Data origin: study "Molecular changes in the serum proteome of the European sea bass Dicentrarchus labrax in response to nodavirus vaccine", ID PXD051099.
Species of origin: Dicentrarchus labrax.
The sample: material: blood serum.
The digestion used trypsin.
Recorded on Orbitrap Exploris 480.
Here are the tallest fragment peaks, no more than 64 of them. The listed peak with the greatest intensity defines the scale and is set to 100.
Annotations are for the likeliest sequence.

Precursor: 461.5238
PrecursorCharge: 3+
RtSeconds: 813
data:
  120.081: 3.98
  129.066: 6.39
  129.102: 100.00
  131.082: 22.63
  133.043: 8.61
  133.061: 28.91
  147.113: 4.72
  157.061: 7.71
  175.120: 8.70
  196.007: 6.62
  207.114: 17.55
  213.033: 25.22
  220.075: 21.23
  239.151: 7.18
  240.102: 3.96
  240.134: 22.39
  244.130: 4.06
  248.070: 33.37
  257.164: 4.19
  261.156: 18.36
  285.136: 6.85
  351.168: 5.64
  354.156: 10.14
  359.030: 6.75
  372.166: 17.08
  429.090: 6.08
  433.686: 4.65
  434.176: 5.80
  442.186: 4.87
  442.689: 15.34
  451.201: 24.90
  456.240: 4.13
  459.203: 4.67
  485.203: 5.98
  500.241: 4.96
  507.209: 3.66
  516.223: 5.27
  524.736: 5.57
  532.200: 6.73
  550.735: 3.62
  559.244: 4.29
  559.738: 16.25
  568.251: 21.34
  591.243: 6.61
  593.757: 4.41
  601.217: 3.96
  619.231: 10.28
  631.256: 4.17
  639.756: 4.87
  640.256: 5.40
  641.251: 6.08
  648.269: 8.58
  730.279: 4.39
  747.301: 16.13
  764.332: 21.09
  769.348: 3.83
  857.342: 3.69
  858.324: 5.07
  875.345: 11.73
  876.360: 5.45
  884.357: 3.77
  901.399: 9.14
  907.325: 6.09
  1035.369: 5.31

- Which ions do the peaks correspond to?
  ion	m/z
immonium F	120.081
y2^2+	131.082
immonium C(cam)	133.043
y1	133.061
a2	220.075
y2-17	244.130
b2	248.070
y2	261.156
internal FH	285.136
internal SFH-18	354.156
internal SFH	372.166
y7-17^2+	442.689
y7^2+	451.201
internal SFHS	459.203
y8-17^2+	516.223
y8^2+	524.736
internal C[Carbamidomethyl]SFH	532.200
y9-18^2+	559.244
y9-17^2+	559.738
y9^2+	568.251
b5-18	601.217
b5	619.231
y10-17^2+	639.756
y10-17^2+ isotope	640.256
y10^2+	648.269
y6	764.332
y7	901.399

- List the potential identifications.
  SC[Carbamidomethyl]SFHSC[Carbamidomethyl]QQKN
Match confidence: almost certain, 99%